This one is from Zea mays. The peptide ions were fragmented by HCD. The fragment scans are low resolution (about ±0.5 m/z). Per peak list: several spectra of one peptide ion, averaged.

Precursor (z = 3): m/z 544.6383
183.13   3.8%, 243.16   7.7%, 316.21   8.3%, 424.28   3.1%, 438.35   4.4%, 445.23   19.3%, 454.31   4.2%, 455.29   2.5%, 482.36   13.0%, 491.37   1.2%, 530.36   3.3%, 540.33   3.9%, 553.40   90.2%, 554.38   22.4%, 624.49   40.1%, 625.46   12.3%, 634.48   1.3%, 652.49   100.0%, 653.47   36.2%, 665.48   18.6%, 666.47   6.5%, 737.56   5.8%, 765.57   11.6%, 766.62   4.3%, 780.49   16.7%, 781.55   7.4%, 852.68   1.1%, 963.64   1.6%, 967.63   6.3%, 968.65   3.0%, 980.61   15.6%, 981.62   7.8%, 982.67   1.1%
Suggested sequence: DRPIAVLSDIEIYK (prob. 0.99)
Modifications: none
Molecular formula: C74H122N18O23
Monoisotopic mass: 1630.8930 Da
Matched intensity: 85%
Peak labels: 454.31 a4, 482.36 b4, 540.33 y9(2+), 553.40 b5, 554.38 b5 M+1, 624.49 a6, 634.48 b6-H2O, 652.49 b6, 653.47 b6 M+1, 665.48 y5, 666.47 y5 M+1, 765.57 b7, 766.62 b7 M+1, 780.49 y6, 781.55 y6 M+1, 852.68 b8, 967.63 b9, 968.65 b9 M+1, 980.61 y8, 981.62 y8 M+1